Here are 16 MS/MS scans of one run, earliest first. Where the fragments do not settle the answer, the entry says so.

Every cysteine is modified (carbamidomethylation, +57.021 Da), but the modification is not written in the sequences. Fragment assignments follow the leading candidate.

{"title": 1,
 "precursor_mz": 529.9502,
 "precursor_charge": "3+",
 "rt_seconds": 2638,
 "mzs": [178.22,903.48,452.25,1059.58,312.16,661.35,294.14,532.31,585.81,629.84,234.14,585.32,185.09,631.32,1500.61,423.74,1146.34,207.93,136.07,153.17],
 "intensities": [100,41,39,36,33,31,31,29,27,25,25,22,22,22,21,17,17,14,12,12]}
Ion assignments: 234.14 [y2], 312.16 [b3-H2O], 452.25 [y7++], 532.31 [y5], 585.32 [y10-H2O++], 585.81 [y10-NH3++], 629.84 [y11++], 661.35 [y6], 903.48 [y7], 1059.58 [y9]
Likeliest peptide: ETVAQGVK[+114.0429]EGQLSK
Assignment confidence: 90%
Elemental formula: C66H114N20O25
Backbone bonds with an ion: 6 of 13
Species: Homo sapiens

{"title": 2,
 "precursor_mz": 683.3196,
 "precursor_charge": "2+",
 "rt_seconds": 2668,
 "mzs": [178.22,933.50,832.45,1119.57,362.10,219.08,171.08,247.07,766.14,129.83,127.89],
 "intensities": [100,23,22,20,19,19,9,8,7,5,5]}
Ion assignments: 219.08 [a2], 247.07 [b2], 362.10 [b3], 832.45 [y6], 933.50 [y7], 1119.57 [y9]
Likeliest peptide: DMDATSELK[+114.0429]NK
Assignment confidence: 80%
Other possibilities: DMDATSELKNK[+114.0429], 10%
Species: Homo sapiens

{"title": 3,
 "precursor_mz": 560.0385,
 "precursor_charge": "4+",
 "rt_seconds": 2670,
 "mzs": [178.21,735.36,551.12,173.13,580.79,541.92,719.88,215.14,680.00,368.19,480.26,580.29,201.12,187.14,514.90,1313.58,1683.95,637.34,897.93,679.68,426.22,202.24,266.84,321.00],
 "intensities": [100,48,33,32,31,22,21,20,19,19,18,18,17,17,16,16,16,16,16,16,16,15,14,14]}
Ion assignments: 173.13 [a2], 201.12 [b2], 368.19 [y6++], 580.29 [y10++], 637.34 [b5], 679.68 [y18+++], 735.36 [y6], 897.93 [y17++]
Likeliest peptide: TVK[+114.0429]HGAGAEISTVHPEQYAK
Assignment confidence: 90%
Elemental formula: C97H153N29O32
Backbone bonds with an ion: 5 of 19
Species: Homo sapiens

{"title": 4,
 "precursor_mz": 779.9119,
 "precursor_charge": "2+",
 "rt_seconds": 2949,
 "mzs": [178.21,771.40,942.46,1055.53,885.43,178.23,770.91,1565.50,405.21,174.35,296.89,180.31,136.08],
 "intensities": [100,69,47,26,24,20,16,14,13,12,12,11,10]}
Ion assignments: 136.08 [Y immonium], 405.21 [b3], 770.91 [prec-H2O++], 771.40 [prec-NH3++], 885.43 [y6], 942.46 [y7], 1055.53 [y8]
Likeliest peptide: QLYVLGHEAMK[+114.0429]R
Assignment confidence: 90%
Elemental formula: C68H111N21O19S
Backbone bonds with an ion: 4 of 11
Species: Homo sapiens

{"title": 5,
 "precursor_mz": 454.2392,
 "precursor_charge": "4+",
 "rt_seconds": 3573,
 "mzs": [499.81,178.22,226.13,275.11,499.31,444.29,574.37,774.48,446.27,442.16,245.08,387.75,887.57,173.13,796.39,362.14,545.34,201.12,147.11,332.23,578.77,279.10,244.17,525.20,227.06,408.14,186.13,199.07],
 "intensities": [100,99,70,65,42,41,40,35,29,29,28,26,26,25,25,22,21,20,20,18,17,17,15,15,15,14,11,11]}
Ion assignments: 147.11 [y1], 173.13 [internal LS-CO], 186.13 [internal KG], 201.12 [internal LS], 227.06 [b2-H2O], 245.08 [b2], 279.10 [internal DY], 387.75 [y6++], 408.14 [b3], 442.16 [internal DYY], 444.29 [y7++], 446.27 [y3], 499.31 [y8-H2O++], 499.81 [y8-NH3++], 574.37 [y4], 774.48 [y6], 887.57 [y7]
Likeliest peptide: EDYYDIQLSIKGK[+114.0429]K
Assignment confidence: 50%
Other possibilities: EDYYDIQLSIK[+114.0429]GKK, 45%
Species: Homo sapiens

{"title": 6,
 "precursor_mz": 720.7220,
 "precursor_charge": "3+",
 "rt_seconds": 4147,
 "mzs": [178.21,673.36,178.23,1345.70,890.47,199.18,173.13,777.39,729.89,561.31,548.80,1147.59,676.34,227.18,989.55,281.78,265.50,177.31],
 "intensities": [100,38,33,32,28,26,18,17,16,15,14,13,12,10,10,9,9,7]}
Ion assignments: 173.13 [a2], 561.31 [y4], 673.36 [y12++], 676.34 [y5], 729.89 [y13++], 777.39 [y6], 890.47 [y7], 989.55 [y8], 1147.59 [y10], 1345.70 [y12]
Likeliest peptide: VTTSLEALPTGTVLTDK[+114.0429]SGR
Assignment confidence: 90%
Elemental formula: C91H158N26O34
Backbone bonds with an ion: 8 of 19
Species: Homo sapiens

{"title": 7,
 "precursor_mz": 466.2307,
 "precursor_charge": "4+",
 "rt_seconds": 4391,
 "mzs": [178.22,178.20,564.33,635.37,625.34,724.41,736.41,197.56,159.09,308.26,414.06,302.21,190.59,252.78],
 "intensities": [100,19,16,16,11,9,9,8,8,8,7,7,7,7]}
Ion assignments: 159.09 [W immonium], 564.33 [y3], 635.37 [y4], 736.41 [y5]
Likeliest peptide: QLLDHMDSWTAK[+114.0429]FR
Assignment confidence: 60%
Other possibilities: other, 40%

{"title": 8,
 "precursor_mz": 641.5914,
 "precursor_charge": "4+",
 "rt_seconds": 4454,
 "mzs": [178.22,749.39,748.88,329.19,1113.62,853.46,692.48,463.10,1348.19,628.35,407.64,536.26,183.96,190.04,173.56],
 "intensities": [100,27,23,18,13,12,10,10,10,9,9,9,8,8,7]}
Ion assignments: 329.19 [y3], 628.35 [y5], 748.88 [y13++], 749.39 [y13++ isotope], 853.46 [b7], 1113.62 [y9]
Likeliest peptide: LHFQEVVLTPGDNPQFLGK[+114.0429]PGR
Assignment confidence: 60%
Other possibilities: other, 40%

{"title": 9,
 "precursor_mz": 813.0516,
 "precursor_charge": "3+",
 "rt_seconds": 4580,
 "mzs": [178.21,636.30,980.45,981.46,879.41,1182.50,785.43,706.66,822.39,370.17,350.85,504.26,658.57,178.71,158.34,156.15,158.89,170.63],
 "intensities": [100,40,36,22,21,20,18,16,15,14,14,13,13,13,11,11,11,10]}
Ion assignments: 504.26 [b3], 636.30 [y5], 785.43 [b6], 879.41 [y7], 980.45 [y8], 1182.50 [y10]
Likeliest peptide: K[+114.0429]NFPAIGGTGPTSDTGWGCMLR
Assignment confidence: 90%
Elemental formula: C104H161N31O33S2
Backbone bonds with an ion: 6 of 21
Species: Homo sapiens

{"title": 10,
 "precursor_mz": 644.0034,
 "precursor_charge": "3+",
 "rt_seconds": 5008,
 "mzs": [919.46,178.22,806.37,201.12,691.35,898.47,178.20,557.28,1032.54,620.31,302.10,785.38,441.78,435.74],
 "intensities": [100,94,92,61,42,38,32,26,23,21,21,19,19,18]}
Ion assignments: 201.12 [a2], 302.10 [internal DAD], 620.31 [y5], 691.35 [y6], 785.38 [b6], 806.37 [y7], 898.47 [b7], 919.46 [y8], 1032.54 [y9]
Likeliest peptide: DLK[+114.0429]AENLLLDADMNIK
Assignment confidence: 90%
Elemental formula: C82H140N22O29S
Backbone bonds with an ion: 6 of 15

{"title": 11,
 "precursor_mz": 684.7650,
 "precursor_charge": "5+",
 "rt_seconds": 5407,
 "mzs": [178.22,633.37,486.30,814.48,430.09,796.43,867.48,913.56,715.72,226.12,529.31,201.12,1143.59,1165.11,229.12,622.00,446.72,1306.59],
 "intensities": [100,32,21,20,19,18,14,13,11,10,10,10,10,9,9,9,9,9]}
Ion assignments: 201.12 [a2], 229.12 [b2], 486.30 [y4], 633.37 [y5], 796.43 [y6], 867.48 [y7]
Likeliest peptide: DIVHKPGPIVLTVAK[+114.0429]CWDPSPQAYFTLPR
Assignment confidence: 30%
Other possibilities: DIVHK[+114.0429]PGPIVLTVAKCWDPSPQAYFTLPR, 25%; other, 45%

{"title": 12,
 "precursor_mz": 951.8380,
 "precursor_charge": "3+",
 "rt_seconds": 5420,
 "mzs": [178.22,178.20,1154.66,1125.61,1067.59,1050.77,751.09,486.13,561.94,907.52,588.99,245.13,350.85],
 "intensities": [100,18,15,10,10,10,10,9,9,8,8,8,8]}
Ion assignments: 245.13 [b2], 1067.59 [y19++], 1154.66 [y9]
Likeliest peptide: IMLFTGGPPTQGPGM[+15.9949]VVGDELK[+114.0429]IPIR
Assignment confidence: 45%
Other possibilities: IM[+15.9949]LFTGGPPTQGPGMVVGDELK[+114.0429]IPIR, 15%; other, 40%

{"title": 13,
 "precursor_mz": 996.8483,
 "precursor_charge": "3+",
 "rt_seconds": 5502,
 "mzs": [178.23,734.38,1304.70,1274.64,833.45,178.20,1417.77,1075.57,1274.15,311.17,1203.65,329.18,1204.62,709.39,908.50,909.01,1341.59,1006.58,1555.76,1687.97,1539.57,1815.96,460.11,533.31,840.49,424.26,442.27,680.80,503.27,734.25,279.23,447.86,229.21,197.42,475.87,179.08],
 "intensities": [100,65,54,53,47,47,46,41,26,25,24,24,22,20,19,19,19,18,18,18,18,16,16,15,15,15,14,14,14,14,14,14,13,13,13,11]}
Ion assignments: 311.17 [b4-H2O], 329.18 [b4], 424.26 [b5-H2O], 442.27 [b5], 533.31 [y5], 709.39 [y12++], 734.38 [y7], 833.45 [y8], 908.50 [y16++], 1075.57 [y9], 1203.65 [y10], 1274.15 [y22++], 1274.64 [y22++ isotope], 1304.70 [y11], 1341.59 [b13-H2O], 1417.77 [y12]
Likeliest peptide: LGGTIDDCELVEGLVLTQK[+114.0429]VSNSGITR
Assignment confidence: 90%
Elemental formula: C125H214N36O46S
Backbone bonds with an ion: 10 of 26
Species: Homo sapiens

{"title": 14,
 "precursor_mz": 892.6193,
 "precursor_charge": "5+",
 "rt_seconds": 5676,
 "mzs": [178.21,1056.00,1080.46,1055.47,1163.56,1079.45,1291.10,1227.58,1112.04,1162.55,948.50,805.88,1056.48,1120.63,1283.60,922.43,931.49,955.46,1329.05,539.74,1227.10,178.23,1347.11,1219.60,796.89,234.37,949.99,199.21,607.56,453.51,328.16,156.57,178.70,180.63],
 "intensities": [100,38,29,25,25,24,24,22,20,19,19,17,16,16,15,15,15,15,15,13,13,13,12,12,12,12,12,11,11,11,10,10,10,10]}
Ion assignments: 796.89 [y12++], 1079.45 [b9], 1080.46 [b9 isotope], 1112.04 [y17++], 1162.55 [y18++], 1227.10 [y19++], 1291.10 [y20++]
Likeliest peptide: EALKDEYDDLSDLTAAQQETLSDWESQFTFKYHHVGK[+114.0429]
Assignment confidence: 35%
Other possibilities: EALKDEYDDLSDLTAAQQETLSDWESQFTFK[+114.0429]YHHVGK, 25%; other, 40%

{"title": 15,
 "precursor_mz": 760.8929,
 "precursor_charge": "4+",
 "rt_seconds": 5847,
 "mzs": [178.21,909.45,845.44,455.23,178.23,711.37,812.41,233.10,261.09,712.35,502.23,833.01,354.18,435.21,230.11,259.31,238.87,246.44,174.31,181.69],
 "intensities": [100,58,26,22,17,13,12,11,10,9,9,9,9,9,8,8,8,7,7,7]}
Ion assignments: 233.10 [a2], 261.09 [b2], 455.23 [y8++], 812.41 [y7], 909.45 [y8]
Likeliest peptide: EMLK[+114.0429]LLDFGSLSNLQVTQPTVGM[+15.9949]NFK
Assignment confidence: 60%
Other possibilities: other, 40%

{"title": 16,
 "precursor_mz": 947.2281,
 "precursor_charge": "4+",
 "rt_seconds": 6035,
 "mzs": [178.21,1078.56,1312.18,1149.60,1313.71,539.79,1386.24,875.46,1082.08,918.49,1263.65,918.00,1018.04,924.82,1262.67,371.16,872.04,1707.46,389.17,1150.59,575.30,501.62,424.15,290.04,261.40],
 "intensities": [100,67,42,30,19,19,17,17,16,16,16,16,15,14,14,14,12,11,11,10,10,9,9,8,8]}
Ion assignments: 371.16 [b4-H2O], 389.17 [b4], 539.79 [y9++], 575.30 [y10++], 1078.56 [y9], 1082.08 [y18++], 1149.60 [y10], 1262.67 [y11], 1263.65 [y21++], 1312.18 [y22++]
Likeliest peptide: ATDTINSQGQFPSYLETVTK[+114.0429]DILAPNLQWHAGR
Assignment confidence: 60%
Other possibilities: other, 40%

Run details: Sampled organism(s): Homo sapiens. Experimental condition: strain: HEK293T; material: cells; genotype: mysterin RING finger and ATPase mutant (H4014N/K2426A/K2775A) overexpression; extract: K-ε-GG ubiquitin remnant peptide enrichment. The protease used was trypsin. Mass spectrometer Orbitrap Fusion Lumos, fragmentation HCD.